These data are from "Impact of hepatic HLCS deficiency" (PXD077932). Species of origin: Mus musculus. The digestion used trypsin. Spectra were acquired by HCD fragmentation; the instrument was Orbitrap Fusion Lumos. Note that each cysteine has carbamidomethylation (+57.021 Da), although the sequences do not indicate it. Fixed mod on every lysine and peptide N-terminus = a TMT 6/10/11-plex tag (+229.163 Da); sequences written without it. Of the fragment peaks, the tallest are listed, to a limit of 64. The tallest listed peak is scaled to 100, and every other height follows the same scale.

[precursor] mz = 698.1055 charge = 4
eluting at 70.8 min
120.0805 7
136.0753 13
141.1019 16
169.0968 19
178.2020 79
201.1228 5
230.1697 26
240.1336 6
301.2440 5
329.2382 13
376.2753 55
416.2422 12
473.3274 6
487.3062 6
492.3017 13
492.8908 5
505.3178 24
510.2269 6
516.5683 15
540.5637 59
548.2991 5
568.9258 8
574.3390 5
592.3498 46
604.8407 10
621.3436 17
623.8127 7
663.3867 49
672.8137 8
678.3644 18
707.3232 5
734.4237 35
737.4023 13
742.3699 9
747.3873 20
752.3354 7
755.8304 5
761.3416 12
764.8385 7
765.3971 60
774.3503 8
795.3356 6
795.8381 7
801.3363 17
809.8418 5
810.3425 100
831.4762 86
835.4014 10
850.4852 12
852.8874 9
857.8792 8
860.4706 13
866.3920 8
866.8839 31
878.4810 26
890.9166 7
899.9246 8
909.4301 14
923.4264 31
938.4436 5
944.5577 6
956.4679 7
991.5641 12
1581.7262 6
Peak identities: -
Top candidate: unidentified